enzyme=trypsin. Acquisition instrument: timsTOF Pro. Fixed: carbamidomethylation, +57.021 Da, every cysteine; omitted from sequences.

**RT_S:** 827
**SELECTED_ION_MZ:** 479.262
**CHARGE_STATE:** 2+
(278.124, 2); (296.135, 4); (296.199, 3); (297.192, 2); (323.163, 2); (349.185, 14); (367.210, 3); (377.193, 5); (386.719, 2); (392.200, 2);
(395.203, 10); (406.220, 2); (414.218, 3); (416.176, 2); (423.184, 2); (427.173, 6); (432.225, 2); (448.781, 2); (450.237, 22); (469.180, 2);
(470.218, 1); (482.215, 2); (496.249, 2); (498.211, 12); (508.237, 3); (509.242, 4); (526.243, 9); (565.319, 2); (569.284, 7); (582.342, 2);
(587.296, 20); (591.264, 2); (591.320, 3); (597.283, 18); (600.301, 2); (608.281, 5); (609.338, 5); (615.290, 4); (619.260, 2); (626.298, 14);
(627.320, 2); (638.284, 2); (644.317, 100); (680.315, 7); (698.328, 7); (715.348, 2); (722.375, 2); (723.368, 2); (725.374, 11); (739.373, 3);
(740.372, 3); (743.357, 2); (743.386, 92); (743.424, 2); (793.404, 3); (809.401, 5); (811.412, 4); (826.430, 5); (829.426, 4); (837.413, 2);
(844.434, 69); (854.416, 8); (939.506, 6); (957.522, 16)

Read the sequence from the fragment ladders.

A neutral mass of 956.509 Da follows from the precursor at m/z 479.262 with charge 2+.

Series: y; read from: C-terminus; start: water plus a proton (19.018):
y? 450.237: +431.219 = a gap, not read here
y? 587.296: +137.059 = H
y? 644.317: +57.021 = G
y? 743.386: +99.069 = V
y? 844.434: +101.048 = T
Subtract the last y ion from the whole peptide (MH+): 113.08 = L/I

b series, read from the N-terminus, beginning at a proton (1.007):
b? 609.338: +608.331 = a gap, not read here
b? 740.372: +131.034 = M
b? 811.412: +71.040 = A
The last b ion falls 128.09 short of MH+ minus water, which corresponds to K

From b 609.338, y 450.237 and the neutral mass: 101.05 = T

Peptide matched to the spectrum: LTVGHTMAK, computed mass 956.511 Da. The steps do not tell L from I, so the letters chosen there are not shown by the ladders.

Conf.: firm, 99%
Peak assignments:
mz,ion
278.124,GHT-18 internal
296.135,GHT internal
296.199,b3-18
395.203,TVGH internal
427.173,GHTM internal
432.225,y4-18
450.237,y4
569.284,y5-18
587.296,y5
591.320,b6-18
609.338,b6
644.317,y6
725.374,y7-18
740.372,b7
743.386,y7
793.404,b8-18
811.412,b8
826.430,y8-18
844.434,y8
957.522,precursor